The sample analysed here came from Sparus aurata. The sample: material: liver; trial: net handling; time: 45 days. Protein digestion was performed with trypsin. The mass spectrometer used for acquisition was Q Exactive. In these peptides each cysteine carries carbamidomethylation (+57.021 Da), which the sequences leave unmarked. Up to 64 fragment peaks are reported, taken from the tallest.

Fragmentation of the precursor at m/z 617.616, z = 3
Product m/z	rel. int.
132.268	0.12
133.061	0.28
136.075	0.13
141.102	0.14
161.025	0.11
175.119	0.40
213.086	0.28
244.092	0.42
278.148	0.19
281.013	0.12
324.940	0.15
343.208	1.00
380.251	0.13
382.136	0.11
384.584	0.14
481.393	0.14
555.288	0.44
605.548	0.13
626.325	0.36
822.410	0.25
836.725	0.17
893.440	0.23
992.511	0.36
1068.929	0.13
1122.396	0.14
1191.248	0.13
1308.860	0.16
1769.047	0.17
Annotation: 175.119 y1 | 343.208 y3 | 555.288 y5 | 278.148 y5^2 | 626.325 y6 | 382.136 b3
Assignment: EDHVTCSPDALAPDPAR - probable
Mods: only the fixed ones
Chemical formula: C76H119N23O29S
Monoisotopic mass: 1849.8265 Da
Explained intensity: 38%
From protein: Presequence protease, mitochondrial (PITRM1, A0A671YWV9)
Taxon: Sparus aurata
Stretches of unproven order: E1-H3, V4-L11, P13-D14, P15-A16